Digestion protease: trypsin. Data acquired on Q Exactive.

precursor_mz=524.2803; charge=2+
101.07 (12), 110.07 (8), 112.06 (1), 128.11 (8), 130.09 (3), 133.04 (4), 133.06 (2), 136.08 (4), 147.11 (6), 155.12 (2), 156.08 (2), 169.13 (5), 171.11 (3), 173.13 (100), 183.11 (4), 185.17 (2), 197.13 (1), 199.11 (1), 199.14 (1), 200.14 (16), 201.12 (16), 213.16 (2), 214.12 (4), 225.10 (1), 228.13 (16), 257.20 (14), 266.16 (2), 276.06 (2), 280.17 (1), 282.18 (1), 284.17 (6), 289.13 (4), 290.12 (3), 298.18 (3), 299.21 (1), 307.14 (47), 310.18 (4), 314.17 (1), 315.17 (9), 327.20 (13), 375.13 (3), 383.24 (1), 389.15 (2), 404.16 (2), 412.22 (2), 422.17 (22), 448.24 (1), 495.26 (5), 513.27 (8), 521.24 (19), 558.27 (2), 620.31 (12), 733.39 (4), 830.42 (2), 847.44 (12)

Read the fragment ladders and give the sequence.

For precursor m/z 524.2803 and charge 2+: neutral mass 1046.546 Da.

The y series is read from the C-terminus and starts from water plus a proton (19.018):
y1 147.11: +128.09 = K
y2 307.14: +160.03 = C(+57.02)
y3 422.17: +115.03 = D
y4 521.24: +99.07 = V
y5 620.31: +99.07 = V
y6 733.39: +113.08 = L/I
y7 847.44: +114.05 = N
Spacing between the final y ion and MH+: 200.11 = possibly L/I + S, or T + V

b series read N-terminus first; origin at a proton (1.007):
b2 201.12: +200.11 = possibly L/I + S, or T + V
b3 315.17: +114.05 = N

The steps fix <gap 200.11>NLVVDC(+57.02)K, where a mass stands for residues that they leave open. L is written for L/I.

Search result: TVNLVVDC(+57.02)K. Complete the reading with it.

TV accounts for the 200.11 gap (calc. 200.116).
The peptide's calculated mass is 1046.543 Da.

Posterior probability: 0.99
Interpreted peaks:
147.11  y1 +K
307.14  y2 +C(+57.02)
422.17  y3 +D
521.24  y4 +V
620.31  y5 +V
733.39  y6 +L
847.44  y7 +N
201.12  b2 +TV
315.17  b3 +N
130.09  y1-NH3
289.13  y2-H2O
290.12  y2-NH3
404.16  y3-H2O
830.42  y7-NH3
183.11  b2-H2O
173.13  a2
185.17  internal-LV-CO
199.14  internal-VV
200.14  internal-NL-CO
213.16  internal-LV
214.12  internal-VN
228.13  internal-NL
276.06  internal-DC(+57.02)
314.17  internal-VVD
327.20  internal-VNL
375.13  internal-VDC(+57.02)
133.04  Imm-C(cam)